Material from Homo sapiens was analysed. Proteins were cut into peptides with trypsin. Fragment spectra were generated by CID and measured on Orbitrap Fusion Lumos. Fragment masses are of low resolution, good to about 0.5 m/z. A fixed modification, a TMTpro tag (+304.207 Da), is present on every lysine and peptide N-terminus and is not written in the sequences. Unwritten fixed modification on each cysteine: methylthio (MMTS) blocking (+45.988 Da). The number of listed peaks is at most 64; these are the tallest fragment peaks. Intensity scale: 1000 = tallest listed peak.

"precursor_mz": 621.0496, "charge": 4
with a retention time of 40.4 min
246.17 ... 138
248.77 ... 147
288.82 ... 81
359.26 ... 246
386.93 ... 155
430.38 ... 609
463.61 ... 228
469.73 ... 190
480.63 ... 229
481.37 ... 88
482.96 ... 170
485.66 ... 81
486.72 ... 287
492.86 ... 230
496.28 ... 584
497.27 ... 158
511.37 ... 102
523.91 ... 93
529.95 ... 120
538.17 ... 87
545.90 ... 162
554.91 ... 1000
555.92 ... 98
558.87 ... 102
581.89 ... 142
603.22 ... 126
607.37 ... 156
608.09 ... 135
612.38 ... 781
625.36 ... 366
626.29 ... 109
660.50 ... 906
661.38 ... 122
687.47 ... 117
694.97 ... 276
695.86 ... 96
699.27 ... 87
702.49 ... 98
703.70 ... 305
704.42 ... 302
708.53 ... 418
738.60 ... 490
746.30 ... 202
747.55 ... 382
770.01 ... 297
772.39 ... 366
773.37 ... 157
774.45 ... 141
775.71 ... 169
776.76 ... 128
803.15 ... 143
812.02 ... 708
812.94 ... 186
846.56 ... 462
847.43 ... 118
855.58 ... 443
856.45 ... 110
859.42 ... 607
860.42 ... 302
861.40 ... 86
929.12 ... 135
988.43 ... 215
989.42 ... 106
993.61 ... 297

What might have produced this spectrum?
  RDQMEGSPNSSESFEHIAR: 99%

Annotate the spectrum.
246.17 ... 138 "y2"
248.77 ... 147 "y4++"
288.82 ... 81 "b2++"
359.26 ... 246 "y3"
386.93 ... 155 "y6++"
430.38 ... 609 "y7++"
463.61 ... 228 "unassigned"
469.73 ... 190 "unassigned"
480.63 ... 229 "unassigned"
481.37 ... 88 "unassigned"
482.96 ... 170 "b5++"
485.66 ... 81 "unassigned"
486.72 ... 287 "unassigned"
492.86 ... 230 "unassigned"
496.28 ... 584 "y4"
497.27 ... 158 "y4 13C"
511.37 ... 102 "b6++"
523.91 ... 93 "unassigned"
529.95 ... 120 "unassigned"
538.17 ... 87 "y9++"
545.90 ... 162 "unassigned"
554.91 ... 1000 "b7++"
555.92 ... 98 "unassigned"
558.87 ... 102 "unassigned"
581.89 ... 142 "y10++"
603.22 ... 126 "unassigned"
607.37 ... 156 "y5-H2O"
608.09 ... 135 "unassigned"
612.38 ... 781 "unassigned"
625.36 ... 366 "y5"
626.29 ... 109 "y5 13C"
660.50 ... 906 "b9++"
661.38 ... 122 "unassigned"
687.47 ... 117 "y12++ or b3-NH3"
694.97 ... 276 "b10-H2O++"
695.86 ... 96 "unassigned"
699.27 ... 87 "unassigned"
702.49 ... 98 "unassigned"
703.70 ... 305 "b10++"
704.42 ... 302 "b3"
708.53 ... 418 "b16+++"
738.60 ... 490 "unassigned"
746.30 ... 202 "unassigned"
747.55 ... 382 "b11++"
770.01 ... 297 "unassigned"
772.39 ... 366 "y6"
773.37 ... 157 "y6 13C"
774.45 ... 141 "unassigned"
775.71 ... 169 "unassigned"
776.76 ... 128 "unassigned"
803.15 ... 143 "unassigned"
812.02 ... 708 "b12++"
812.94 ... 186 "unassigned"
846.56 ... 462 "b13-H2O++"
847.43 ... 118 "unassigned"
855.58 ... 443 "b13++"
856.45 ... 110 "unassigned"
859.42 ... 607 "y7"
860.42 ... 302 "y7 13C"
861.40 ... 86 "unassigned"
929.12 ... 135 "b14++"
988.43 ... 215 "y8"
989.42 ... 106 "y8 13C"
993.61 ... 297 "b15++"